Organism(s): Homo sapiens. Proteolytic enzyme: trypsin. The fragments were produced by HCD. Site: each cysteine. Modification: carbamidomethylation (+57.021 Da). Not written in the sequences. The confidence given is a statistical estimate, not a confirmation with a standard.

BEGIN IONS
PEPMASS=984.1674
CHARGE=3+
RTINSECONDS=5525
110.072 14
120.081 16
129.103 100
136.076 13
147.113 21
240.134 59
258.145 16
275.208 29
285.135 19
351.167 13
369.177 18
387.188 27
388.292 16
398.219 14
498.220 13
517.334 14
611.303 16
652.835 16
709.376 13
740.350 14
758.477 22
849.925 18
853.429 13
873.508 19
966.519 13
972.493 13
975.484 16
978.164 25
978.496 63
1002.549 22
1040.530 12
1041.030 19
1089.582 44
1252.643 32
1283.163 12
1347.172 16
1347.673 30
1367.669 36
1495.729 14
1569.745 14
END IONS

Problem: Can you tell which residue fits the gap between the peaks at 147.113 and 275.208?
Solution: Gap 128.095: lysine (K), residue mass 128.095.

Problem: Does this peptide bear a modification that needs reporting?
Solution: No.

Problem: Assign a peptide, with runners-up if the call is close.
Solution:
1. EKEELELLKEDVQDYSEDLQEIKK [99%]

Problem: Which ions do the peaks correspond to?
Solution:
147.113  y1
275.208  y2
388.292  y3
517.334  y4
758.477  y6
873.508  y7
1002.549  y8
1089.582  y9
1252.643  y10
1367.669  y11
1495.729  y12
1040.530  y17++
1347.172  y22++
258.145  b2
387.188  b3
849.925  b14++
129.103  y1-H2O
240.134  b2-H2O
369.177  b3-H2O
498.220  b4-H2O
611.303  b5-H2O
740.350  b6-H2O
853.429  b7-H2O
966.519  b8-H2O
978.164  prec-H2O+++
978.496  prec-NH3+++
136.076  imm Y
1041.030  y17++ M+1
1347.673  y22++ M+1